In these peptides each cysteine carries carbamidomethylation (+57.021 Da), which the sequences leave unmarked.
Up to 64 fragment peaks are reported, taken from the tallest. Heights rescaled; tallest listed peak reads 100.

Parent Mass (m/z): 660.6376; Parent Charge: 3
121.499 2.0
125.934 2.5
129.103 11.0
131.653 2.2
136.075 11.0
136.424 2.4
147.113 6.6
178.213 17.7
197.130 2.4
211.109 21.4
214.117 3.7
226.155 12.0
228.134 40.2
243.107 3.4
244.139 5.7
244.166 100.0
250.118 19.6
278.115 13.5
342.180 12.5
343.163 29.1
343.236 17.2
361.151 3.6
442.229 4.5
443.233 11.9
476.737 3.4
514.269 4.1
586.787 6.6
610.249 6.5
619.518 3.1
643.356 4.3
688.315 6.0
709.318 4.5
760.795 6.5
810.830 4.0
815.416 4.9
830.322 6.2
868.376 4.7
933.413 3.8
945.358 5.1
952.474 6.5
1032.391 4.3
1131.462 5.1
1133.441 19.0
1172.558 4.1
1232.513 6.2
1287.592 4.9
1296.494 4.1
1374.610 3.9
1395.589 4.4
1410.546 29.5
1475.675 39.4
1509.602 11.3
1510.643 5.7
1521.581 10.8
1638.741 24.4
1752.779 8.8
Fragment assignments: 129.103 y1-18 | 136.075 Y immonium | 147.113 y1 | 197.130 int. VP | 211.109 b2-17 | 226.155 y2-18 | 228.134 b2 | 244.166 y2 | 250.118 int. NY-28 | 278.115 int. NY | 342.180 b3 | 343.236 y3 | 476.737 y8^2+ | 586.787 y10^2+ | 810.830 b14-17^2+ | 815.416 y7 | 868.376 y15-17^2+ | 952.474 y8 | 1172.558 y10 | 1287.592 y11 | 1374.610 y12 | 1475.675 y13 | 1638.741 y14 | 1752.779 y15
Interpretation: VQNYTSN[Deamidated]GYHEDIDVPK
Conf.: 98%
Molecular formula: C86H126N22O32
Theoretical neutral mass: 1978.8909 Da
Mass error: +0.1 ppm
Explained intensity: 62%
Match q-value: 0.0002
Protein: Dihydropyrimidine dehydrogenase [NADP(+)] (LOC113494686, A0A7E5VKS0)
Protein positions: 900-916
Species: Trichoplusia ni
Measured neutral mass: 1978.891 Da
Stretches of unproven order: V1-Q2, G8-Y9, E11-D14

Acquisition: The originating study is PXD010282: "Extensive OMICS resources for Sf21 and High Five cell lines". The study's record names Spodoptera frugiperda and Trichoplusia ni. The digesting enzyme was trypsin. These are deconvoluted peaks, so an ion of higher charge, the precursor included, can appear at its 1+ m/z.